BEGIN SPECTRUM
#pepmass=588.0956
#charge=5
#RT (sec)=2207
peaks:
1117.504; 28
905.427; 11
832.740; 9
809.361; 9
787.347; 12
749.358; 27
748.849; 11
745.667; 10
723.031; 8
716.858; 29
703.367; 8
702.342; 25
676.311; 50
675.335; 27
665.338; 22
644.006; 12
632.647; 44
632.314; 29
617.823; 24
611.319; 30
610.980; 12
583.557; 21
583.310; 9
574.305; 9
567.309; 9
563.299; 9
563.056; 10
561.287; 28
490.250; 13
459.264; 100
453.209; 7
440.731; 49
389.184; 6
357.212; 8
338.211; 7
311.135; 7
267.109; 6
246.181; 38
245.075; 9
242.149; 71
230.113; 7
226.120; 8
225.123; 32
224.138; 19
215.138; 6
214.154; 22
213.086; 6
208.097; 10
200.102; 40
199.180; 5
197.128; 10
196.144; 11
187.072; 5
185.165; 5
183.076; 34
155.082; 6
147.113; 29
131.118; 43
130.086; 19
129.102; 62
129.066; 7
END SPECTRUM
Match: LQAQETVHEVALKDKEPDTQDADEVK [0.90]
PTMs: none
Chemical formula: C124H202N34O48
Calculated mass: 2935.4411 Da
Precursor mass error: +0.2 ppm
Explained intensity: 38%
From protein: Kinesin heavy chain isoform 5A (KIF5A, Q12840)
Order not shown by the fragments: L1-Q2, A3-Q4, E5-V7, H8-E16, P17-D18, T19-Q20, D23-E24
What each peak is: y1-18 = 129.102, y1-17 = 130.086, y1 = 147.113, a2 = 214.154, b2-18 = 224.138, b2-17 = 225.123, b2 = 242.149, y2 = 246.181, y3-18 = 357.212, y8^2 = 453.209, y4 = 490.250, y5 = 561.287, y6 = 676.311, y19^3 = 723.031, y7-17 = 787.347, y22^3 = 832.740, y8 = 905.427, y10 = 1117.504

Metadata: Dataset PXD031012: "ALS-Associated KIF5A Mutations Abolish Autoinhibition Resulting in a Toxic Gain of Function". This sample is of Homo sapiens origin. The study asks how ALS-linked KIF5A mutations causing exon 27 skipping alter the motor protein's function and interactions. V5-tagged wild-type KIF5A or the ALS mutant lacking exon 27 was expressed in a neuroblastoma cell line, immunoprecipitated, and its interacting proteins were identified by LC-MS/MS. Experimental condition: strain: SK-N-AS; material: cell lysate; genotype: V5-KIF5A wild type; treatment: anti-V5 immunoprecipitation; time: 24 h after transfection; extract: V5 immunoprecipitate eluate; method: nanoLC C18, positive mode, DDA, Q Exactive. The peptides come from proteins digested with trypsin.